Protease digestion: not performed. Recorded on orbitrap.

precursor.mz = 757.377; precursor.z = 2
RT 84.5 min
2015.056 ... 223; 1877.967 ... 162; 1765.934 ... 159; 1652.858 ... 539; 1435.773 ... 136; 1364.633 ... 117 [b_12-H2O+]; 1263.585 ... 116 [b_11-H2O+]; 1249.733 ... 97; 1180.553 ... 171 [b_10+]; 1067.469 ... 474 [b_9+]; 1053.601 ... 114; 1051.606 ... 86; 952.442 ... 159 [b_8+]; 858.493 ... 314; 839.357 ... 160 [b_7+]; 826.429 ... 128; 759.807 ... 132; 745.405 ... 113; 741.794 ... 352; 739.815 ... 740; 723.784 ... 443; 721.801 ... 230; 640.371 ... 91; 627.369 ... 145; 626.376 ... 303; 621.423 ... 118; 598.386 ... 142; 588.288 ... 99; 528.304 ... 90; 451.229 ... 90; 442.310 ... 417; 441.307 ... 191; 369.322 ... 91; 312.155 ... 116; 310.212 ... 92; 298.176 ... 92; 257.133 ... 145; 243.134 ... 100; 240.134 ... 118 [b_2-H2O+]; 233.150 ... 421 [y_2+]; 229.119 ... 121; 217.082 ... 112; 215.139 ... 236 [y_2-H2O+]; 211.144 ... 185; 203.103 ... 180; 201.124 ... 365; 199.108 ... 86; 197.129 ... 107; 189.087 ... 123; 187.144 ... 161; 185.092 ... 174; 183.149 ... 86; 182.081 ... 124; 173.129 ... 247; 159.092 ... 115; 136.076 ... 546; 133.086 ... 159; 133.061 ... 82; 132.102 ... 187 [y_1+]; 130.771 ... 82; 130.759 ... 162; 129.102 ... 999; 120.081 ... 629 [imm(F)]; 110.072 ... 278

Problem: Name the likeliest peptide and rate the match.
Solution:
1. KEFSMTDIDLTTL: 99%

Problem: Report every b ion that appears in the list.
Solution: b7, b8, b9 and b10.